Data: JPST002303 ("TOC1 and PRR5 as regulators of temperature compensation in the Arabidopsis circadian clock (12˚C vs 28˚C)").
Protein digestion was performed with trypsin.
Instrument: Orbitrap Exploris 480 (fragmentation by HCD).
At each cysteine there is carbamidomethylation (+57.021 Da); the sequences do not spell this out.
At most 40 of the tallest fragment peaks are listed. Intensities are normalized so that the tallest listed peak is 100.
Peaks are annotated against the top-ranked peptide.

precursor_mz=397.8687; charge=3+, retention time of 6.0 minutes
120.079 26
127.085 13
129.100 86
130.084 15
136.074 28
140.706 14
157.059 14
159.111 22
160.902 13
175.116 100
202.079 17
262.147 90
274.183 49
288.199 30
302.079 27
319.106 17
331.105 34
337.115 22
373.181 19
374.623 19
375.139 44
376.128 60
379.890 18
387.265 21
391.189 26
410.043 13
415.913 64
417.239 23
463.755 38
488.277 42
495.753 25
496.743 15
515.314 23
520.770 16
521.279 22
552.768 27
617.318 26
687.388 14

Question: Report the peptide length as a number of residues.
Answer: 10 amino acid residues.

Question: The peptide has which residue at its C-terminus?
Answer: Arginine, symbol R.

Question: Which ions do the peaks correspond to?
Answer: 175.116 = y(1), 274.183 = y(2), 463.755 = y(8)-CH4SO++, 331.105 = b(3)-H2O, 495.753 = y(8)++, 387.265 = y(3), 202.079 = b(2)

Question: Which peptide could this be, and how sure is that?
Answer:
  SNM(ox)RGDQLVR, probability 99%

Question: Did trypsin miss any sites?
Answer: The number of missed sites is 1: after R4.

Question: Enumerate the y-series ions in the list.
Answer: y1, y2, y3 and y8.